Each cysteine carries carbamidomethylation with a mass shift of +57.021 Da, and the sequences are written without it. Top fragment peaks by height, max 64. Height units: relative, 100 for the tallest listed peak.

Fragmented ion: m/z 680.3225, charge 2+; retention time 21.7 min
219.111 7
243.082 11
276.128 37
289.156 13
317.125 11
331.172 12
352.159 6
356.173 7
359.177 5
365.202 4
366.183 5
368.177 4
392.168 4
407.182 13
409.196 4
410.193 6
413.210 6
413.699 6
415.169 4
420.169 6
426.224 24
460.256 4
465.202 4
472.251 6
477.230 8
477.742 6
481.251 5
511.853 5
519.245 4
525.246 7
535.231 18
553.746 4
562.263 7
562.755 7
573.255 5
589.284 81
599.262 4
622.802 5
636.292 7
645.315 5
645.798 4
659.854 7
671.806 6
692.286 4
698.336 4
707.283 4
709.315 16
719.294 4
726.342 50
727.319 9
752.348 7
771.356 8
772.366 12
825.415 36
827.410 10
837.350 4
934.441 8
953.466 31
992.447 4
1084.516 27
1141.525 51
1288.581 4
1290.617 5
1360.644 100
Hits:
#1 AFGMQVHYHNR (99%)
PTMs: none; Monoisotopic mass: 1358.6302 Da; Intensity explained: 54%; Bonds covered: 8 of 10; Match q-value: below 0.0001; Protein match: Gluconate 2-dehydrogenase/glyoxylate reductase/hydroxypyruvate reductase (CCNA_03838, A0A0H3CE75); Residues: 171-181; Taxon: Caulobacter vibrioides; Neutral mass: 1358.630 Da; Order not fixed by the main ion series: H9-R11
Peak assignments: 426.224 -> y3, 589.284 -> y4, 726.342 -> y5, 825.415 -> y6, 413.210 -> y6²⁺, 953.466 -> y7, 477.230 -> y7²⁺, 1084.516 -> y8, 1141.525 -> y9, 1288.581 -> y10, 219.111 -> b2, 407.182 -> b4, 535.231 -> b5, 771.356 -> b7, 934.441 -> b8, 409.196 -> y3-NH3, 709.315 -> y5-NH3, 562.755 -> y9-NH3²⁺, 636.292 -> y10-NH3²⁺, 671.806 -> precursor-NH3²⁺, 317.125 -> int(GMQ), 359.177 -> int(MQV), 415.169 -> int(YHN)

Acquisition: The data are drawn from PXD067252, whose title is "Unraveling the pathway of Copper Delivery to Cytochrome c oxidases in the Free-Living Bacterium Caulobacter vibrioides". The origin of the sample is Caulobacter vibrioides NA1000. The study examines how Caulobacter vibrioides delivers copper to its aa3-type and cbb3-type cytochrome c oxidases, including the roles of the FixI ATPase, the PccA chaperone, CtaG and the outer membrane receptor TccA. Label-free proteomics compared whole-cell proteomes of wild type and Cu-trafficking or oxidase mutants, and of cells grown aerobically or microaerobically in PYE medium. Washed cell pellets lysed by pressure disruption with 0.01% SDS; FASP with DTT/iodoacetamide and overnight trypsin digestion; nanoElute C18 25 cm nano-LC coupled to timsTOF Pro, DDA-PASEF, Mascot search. Recorded for this sample: strain: NA1000; material: whole cells. Proteins were subjected to digestion with trypsin. Spectra from timsTOF Pro.